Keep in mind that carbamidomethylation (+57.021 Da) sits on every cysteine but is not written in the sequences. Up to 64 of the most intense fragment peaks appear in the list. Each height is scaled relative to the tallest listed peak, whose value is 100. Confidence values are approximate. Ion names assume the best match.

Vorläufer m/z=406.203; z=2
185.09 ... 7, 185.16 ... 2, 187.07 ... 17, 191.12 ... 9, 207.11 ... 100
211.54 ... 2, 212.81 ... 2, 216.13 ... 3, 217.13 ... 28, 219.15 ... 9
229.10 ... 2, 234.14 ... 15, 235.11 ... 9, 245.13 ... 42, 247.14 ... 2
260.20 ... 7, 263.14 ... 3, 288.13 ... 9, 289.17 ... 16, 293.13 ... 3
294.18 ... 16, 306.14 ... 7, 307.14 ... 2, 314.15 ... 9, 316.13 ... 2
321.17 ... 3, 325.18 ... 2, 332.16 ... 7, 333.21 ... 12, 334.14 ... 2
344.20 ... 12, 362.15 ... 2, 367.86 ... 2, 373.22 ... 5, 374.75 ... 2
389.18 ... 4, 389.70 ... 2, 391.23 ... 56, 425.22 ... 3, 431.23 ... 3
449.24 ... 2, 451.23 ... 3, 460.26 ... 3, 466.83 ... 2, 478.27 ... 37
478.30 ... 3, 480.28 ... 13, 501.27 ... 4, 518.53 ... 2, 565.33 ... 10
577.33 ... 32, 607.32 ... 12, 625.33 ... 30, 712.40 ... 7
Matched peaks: b2 (187.07), y2 (294.18), a3 (306.14), int(FSP-H2O) (314.15), b3-H2O (316.13), int(FSP) (332.16), b3 (334.14), y3-H2O (373.22), y3 (391.23), y4-H2O (460.26), y4 (478.27), y5-H2O (607.32), y5 (625.33)
Proposed peptides:
* DAFSPFK [90%]
Modified residues: none | Calculated mass: 810.3912 Da | Cleavages seen: 4 of 6 | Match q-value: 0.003 | Protein match: Vacuolar protein sorting/targeting protein 10 (CTHT_0009300, G0S0A2) | Location: 206-212 | Neutral mass: 810.391 Da | Order not fixed by the main ion series: D1-A2, F6-K7

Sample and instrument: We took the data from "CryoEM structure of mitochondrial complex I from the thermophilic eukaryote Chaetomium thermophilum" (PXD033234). The sample originates from Thermochaetoides thermophila. Experimental condition: material: purified mitochondrial complex I. Proteins were proteolysed with trypsin. Recorded with HCD fragmentation (instrument: Orbitrap Fusion Lumos).